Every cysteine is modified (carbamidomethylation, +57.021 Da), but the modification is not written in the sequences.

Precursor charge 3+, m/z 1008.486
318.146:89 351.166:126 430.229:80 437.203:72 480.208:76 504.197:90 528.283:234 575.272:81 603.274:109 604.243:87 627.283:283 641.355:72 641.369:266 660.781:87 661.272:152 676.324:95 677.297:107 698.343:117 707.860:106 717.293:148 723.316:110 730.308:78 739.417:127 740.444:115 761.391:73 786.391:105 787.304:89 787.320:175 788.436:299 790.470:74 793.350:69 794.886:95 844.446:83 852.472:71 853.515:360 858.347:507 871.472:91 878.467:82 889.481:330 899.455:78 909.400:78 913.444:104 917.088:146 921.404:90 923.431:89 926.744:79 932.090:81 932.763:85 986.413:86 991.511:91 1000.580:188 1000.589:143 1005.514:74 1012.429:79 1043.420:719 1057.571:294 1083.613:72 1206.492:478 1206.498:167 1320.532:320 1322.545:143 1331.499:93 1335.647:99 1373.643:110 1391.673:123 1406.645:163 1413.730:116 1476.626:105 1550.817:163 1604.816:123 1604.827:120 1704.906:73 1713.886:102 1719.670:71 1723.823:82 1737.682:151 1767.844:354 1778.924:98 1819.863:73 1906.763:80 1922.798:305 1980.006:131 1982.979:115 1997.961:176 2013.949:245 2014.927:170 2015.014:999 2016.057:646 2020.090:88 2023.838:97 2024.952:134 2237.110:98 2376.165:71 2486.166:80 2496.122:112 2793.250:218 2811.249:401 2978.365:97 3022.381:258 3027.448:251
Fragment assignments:
  351.166 y(3)
  480.208 y(4)
  627.283 y(5)
  787.304 y(6)
  858.347 y(7)
  986.413 y(8)
  1043.420 y(9)
  1206.492 y(10)
  1320.532 y(11)
  660.781 y(11) 2+
  1476.626 y(13)
  1922.798 y(17)
  2023.838 y(18)
  1012.429 y(18) 2+
  2811.249 y(25)
  740.444 b(7)
  853.515 b(8)
  1000.589 b(9)
  1604.827 b(15)
  2237.110 b(21)
  723.316 y(6)-CH4SO
  730.308 y(13)-NH3 2+
  1737.682 y(15)-NH3
  2793.250 y(25)-H2O
  1083.613 b(10)-H2O
  318.146 internal-PYG
  504.197 internal-PAMM[Oxidation]G
  528.283 internal-PYGPL
  641.369 internal-PYGPLL
Match: LVPYGPLLFTPAMM[Oxidation]GVNYGQACFEGM[Oxidation]K [low, 50%]; or LVPYGPLLFTPAM[Oxidation]MGVNYGQACFEGM[Oxidation]K [low, 50%]
Neutral mass: 3022.436 Da

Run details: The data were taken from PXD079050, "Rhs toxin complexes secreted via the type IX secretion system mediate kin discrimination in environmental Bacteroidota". Species sampled: Chryseobacterium nematophagum. Conditions of this sample: material: culture supernatant (secreted proteins); time: overnight culture; extract: TCA precipitation. The proteins were cleaved with trypsin. Acquisition was done on timsTOF HT.